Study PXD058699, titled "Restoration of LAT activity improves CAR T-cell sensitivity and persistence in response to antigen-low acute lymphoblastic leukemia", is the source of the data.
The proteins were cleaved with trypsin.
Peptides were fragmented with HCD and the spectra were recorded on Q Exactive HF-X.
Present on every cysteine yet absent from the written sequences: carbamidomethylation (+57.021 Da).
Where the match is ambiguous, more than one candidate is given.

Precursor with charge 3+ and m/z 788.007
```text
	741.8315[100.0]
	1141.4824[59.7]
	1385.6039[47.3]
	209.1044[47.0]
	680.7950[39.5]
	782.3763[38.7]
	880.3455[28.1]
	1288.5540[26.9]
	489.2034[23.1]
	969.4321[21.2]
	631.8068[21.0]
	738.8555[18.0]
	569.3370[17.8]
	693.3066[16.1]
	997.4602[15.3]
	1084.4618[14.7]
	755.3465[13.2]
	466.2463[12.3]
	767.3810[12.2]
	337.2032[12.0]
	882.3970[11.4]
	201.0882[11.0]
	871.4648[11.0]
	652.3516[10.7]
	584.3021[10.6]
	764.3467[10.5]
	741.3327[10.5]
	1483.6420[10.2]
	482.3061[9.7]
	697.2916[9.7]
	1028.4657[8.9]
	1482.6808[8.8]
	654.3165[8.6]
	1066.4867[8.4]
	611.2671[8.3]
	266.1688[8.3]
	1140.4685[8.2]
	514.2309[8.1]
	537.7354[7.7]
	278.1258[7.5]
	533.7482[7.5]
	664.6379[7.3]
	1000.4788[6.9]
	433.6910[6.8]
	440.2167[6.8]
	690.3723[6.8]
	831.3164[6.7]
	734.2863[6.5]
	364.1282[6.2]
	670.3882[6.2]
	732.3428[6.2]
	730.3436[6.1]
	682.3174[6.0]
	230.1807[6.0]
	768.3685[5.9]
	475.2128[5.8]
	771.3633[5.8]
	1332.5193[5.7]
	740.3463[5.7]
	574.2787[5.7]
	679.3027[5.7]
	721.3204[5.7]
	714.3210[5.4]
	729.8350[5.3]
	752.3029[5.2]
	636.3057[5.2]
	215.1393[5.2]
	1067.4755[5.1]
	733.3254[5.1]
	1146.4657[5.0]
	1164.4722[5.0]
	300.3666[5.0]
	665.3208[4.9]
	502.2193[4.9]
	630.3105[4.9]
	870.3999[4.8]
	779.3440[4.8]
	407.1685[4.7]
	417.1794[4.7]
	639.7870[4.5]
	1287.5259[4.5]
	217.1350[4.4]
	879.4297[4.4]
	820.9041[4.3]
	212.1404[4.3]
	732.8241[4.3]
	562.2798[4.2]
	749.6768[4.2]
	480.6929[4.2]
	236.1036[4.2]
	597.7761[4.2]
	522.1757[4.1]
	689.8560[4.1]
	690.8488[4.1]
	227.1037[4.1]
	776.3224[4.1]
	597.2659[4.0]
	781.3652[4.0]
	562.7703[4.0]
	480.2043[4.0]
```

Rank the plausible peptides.
AHS(+79.97)EK(+4.03)DQPPFGDSDDSVEADK(+4.03) (99%)

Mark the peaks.
201.0882 = EA internal, 209.1044 = b2, 266.1688 = y2, 278.1258 = b3-H3PO4, 337.2032 = y3, 407.1685 = b4-H3PO4, 417.1794 = PFGD internal, 440.2167 = b8-H3PO4²⁺, 466.2463 = y4, 480.2043 = b8-H2O²⁺, 480.6929 = b8-NH3²⁺, 489.2034 = b8²⁺, 514.2309 = PPFGD internal, 537.7354 = b9²⁺, 562.2798 = b10-H3PO4²⁺, 611.2671 = b10²⁺, 639.7870 = b11²⁺, 652.3516 = y6, 654.3165 = b6-H3PO4, 693.3066 = y13²⁺, 697.2916 = b12²⁺, 732.8241 = y14-H2O²⁺, 733.3254 = y14-NH3²⁺, 734.2863 = b6-H2O, 741.8315 = y14²⁺, 752.3029 = b6, 755.3465 = p-H3PO4³⁺, 767.3810 = y7, 782.3763 = b7-H3PO4, 879.4297 = b8-H3PO4, 880.3455 = b7, 882.3970 = y8, 969.4321 = y9, 1028.4657 = y19-H3PO4²⁺, 1084.4618 = y10, 1141.4824 = y11, 1288.5540 = y12, 1385.6039 = y13, 1482.6808 = y14

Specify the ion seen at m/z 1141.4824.
The ion observed at m/z 1141.4824 is y11. It represents the last 11 residues (GDSDDSVEADK), charge 1+.

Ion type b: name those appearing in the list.
b2, b6, b7, b8, b9, b10, b11 and b12.

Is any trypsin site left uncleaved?
There are none.